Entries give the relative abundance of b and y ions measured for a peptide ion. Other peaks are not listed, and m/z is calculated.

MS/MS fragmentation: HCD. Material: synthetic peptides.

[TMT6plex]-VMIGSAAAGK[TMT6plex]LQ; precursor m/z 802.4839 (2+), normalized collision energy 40
147.076 2 y1
329.239 100 b1
460.279 93 b2
573.363 27 b3
617.418 10 y3
630.385 17 b4
672.907 23 b10^2
674.440 24 y4
717.417 20 b5
729.449 5 b11^2
745.477 19 y5
788.454 22 b6
816.514 15 y6
859.491 21 b7
887.551 9 y7
930.528 12 b8
974.583 6 y8
987.549 8 b9
1031.605 19 y9
1144.689 8 y10
1275.729 11 y11

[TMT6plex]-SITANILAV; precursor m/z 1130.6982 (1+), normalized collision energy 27
317.202 5 b1
430.286 16 b2
531.334 17 b3
602.371 27 b4
716.414 56 b5
829.498 100 b6
942.582 94 b7
1013.619 71 b8

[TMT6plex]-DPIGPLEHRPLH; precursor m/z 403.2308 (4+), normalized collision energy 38
156.077 46 y1
269.161 4 y2
330.190 7 y5^2
333.523 3 y8^3
345.197 100 b1
366.214 13 y3
394.712 4 y6^2
442.250 77 b2
451.254 6 y7^2
499.780 4 y8^2
522.315 16 y4
528.291 5 y9^2
555.334 3 b3
612.355 4 b4
633.359 3 y11^2
659.374 26 y5
788.416 15 y6
901.500 10 y7

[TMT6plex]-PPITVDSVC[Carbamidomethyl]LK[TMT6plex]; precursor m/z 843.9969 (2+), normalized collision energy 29
327.223 14 b1
376.276 75 y1
424.276 3 b2
489.360 22 y2
537.360 32 b3
638.407 29 b4
649.390 40 y3
737.476 22 b5
748.459 11 y4
852.503 100 b6
939.535 11 b7
950.518 28 y6
1038.603 17 b8
1049.586 12 y7
1150.634 18 y8
1198.634 10 b9
1263.718 4 y9
1311.718 10 b10
1360.771 31 y10

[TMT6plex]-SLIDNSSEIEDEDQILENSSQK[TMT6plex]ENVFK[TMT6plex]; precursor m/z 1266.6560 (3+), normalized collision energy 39
317.202 48 b1
376.276 100 y1
430.286 52 b2
523.344 25 y2
543.370 41 b3
622.413 12 y3
658.397 92 b4
719.427 9 y8^2
736.456 18 y4
762.943 9 y9^2
772.440 22 b5
819.964 11 y10^2
859.472 29 b6
865.498 8 y5
946.504 15 b7
1075.547 53 b8
1188.631 17 b9
1222.756 13 y6
1317.674 11 b10
1432.700 16 b11

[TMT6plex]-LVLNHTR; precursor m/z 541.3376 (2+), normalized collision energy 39
175.119 100 y1
276.167 19 y2
343.254 57 b1
403.758 14 b5^2
413.226 12 y3
442.323 51 b2
454.282 20 b6^2
527.268 8 y4
555.407 35 b3
640.353 28 y5
669.450 93 b4
739.421 42 y6
806.509 17 b5

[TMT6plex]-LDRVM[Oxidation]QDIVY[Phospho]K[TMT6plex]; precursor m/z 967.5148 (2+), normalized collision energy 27
343.254 6 b1
376.276 48 y1
458.281 81 b2
614.382 11 b3
619.305 43 y2
713.451 16 b4
718.374 18 y3
738.878 80 y9^2
779.881 6 b10^2
796.391 17 y10^2
831.458 100 y4
860.486 11 b5
988.545 8 b6
1074.543 5 y6
1103.572 42 b7
1216.656 5 b8
1221.579 7 y7
1315.724 8 b9

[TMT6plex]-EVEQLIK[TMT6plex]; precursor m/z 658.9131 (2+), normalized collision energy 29
359.213 70 b1
376.276 100 y1
458.281 45 b2
489.360 48 y2
587.324 48 b3
602.444 31 y3
715.382 40 b4
730.502 53 y4
828.466 65 b5
859.545 54 y5
941.551 78 b6
958.613 61 y6

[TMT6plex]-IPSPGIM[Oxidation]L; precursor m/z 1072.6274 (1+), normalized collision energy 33
279.137 11 y2
343.254 100 b1
392.221 3 y3
440.307 7 b2
449.243 1 y4
527.339 35 b3
546.296 81 y5
633.328 5 y6
681.413 7 b5
730.380 26 y7
794.497 13 b6
941.533 7 b7

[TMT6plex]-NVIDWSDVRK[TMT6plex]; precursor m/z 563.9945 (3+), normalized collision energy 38
266.692 2 y2^2
316.226 100 y3^2
344.213 8 b1
373.740 1 y4^2
376.276 12 y1
443.282 11 b2
510.295 33 y6^2
556.366 6 b3
567.809 1 y7^2
624.351 2 y8^2
631.445 2 y3
671.393 24 b4
673.885 2 y9^2
857.472 1 b5
1059.531 10 b7

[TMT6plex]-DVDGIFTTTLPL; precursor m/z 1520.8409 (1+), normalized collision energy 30
229.155 9 y2
345.197 25 b1
444.266 18 b2
559.292 100 b3
616.314 33 b4
729.398 79 b5
876.466 37 b6
977.514 15 b7
1078.562 12 b8
1179.609 22 b9

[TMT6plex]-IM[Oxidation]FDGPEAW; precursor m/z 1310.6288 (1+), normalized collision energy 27
343.254 10 b1
490.290 12 b2
502.230 1 y4
559.251 2 y5
637.358 10 b3
674.278 1 y6
752.385 100 b4
809.406 20 b5
821.346 2 y7
906.459 1 b6
968.382 8 y8
1035.502 32 b7
1106.539 62 b8